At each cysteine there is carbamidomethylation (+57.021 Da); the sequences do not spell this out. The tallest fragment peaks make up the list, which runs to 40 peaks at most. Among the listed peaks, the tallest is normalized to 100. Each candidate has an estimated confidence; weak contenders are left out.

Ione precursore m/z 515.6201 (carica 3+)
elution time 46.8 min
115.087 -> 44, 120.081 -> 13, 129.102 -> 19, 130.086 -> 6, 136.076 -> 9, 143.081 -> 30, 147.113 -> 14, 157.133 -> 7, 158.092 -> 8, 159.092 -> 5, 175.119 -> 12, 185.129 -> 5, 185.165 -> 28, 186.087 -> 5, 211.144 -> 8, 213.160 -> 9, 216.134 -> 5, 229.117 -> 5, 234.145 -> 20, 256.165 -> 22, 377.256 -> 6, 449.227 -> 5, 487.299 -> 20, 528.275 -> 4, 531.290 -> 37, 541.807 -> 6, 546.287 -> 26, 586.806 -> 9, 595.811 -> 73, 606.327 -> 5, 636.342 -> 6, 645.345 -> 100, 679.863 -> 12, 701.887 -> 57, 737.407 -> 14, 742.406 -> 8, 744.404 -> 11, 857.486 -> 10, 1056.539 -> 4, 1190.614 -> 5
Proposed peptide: AALVEYRPVPSQSK, probability 0.99
PTMs: none
Molecular formula: C69H113N19O21
Calculated mass: 1543.8358 Da
Share of listed intensity explained: 67%
Bond coverage: 9 of 13
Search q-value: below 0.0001
Precursor neutral mass: 1543.838 Da
Ion assignments: 115.087 [a2], 129.102 [y1-H2O], 130.086 [y1-NH3], 136.076 [immonium Y], 143.081 [b2], 147.113 [y1], 157.133 [AL-CO internal], 185.129 [AL internal], 185.165 [LV-CO internal], 213.160 [LV internal], 216.134 [y2-H2O], 229.117 [VE internal], 234.145 [y2], 256.165 [b3], 528.275 [y5-H2O], 531.290 [y9 2+], 546.287 [y5], 586.806 [y10-H2O 2+], 595.811 [y10 2+], 636.342 [y11-H2O 2+], 701.887 [y12 2+], 737.407 [y13 2+], 742.406 [y7], 1190.614 [y10]

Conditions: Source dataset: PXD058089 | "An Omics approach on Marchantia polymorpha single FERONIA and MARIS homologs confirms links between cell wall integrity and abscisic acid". Organism: Marchantia polymorpha. Digestion enzyme: trypsin. Measured on Q Exactive Plus (HCD).